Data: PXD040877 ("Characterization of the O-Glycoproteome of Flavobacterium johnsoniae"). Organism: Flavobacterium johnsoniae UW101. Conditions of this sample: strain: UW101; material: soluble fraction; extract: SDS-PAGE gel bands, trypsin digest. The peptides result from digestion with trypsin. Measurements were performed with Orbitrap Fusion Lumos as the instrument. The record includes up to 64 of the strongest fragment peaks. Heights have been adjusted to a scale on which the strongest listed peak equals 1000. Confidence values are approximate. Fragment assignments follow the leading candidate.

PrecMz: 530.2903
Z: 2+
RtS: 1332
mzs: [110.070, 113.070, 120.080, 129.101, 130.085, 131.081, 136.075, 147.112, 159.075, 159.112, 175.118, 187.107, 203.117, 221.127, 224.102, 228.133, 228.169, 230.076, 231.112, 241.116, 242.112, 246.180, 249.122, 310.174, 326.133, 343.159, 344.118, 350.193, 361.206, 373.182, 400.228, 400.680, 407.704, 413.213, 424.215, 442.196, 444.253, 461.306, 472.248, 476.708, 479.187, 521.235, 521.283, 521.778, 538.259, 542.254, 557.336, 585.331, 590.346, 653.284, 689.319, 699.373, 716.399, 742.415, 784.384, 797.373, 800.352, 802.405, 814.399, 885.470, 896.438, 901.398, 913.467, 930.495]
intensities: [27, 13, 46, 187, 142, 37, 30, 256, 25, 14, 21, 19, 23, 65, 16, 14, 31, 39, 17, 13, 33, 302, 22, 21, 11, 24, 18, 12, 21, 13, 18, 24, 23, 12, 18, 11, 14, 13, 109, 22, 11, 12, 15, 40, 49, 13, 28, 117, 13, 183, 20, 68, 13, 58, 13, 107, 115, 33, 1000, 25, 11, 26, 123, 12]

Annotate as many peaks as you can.
147.112 (y1), 246.180 (y2), 361.206 (y3), 373.182 (b3), 472.248 (b4), 585.331 (b5), 699.373 (b6), 350.193 (b6++), 814.399 (b7), 407.704 (b7++), 913.467 (b8), 129.101 (y1-H2O), 130.085 (y1-NH3), 228.169 (y2-H2O), 885.470 (y8-H2O), 797.373 (b7-NH3), 896.438 (b8-NH3), 444.253 (a4), 557.336 (a5), 521.283 (p-H2O++), 521.778 (p-NH3++), 159.112 (int. SV-CO), 187.107 (int. SV), 228.133 (int. LN), 230.076 (int. ND), 343.159 (int. LND)

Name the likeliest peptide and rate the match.
RESVLNDVK
Confidence: confident
Other possibilities: none found
Probably mixed in: ASTFDNNYK, 2+, precursor 530.24. Ions: 159.075 (b2), 310.174 (y2), 424.215 (y3), 538.259 (y4), 653.284 (y5), 800.352 (y6), 901.398 (y7)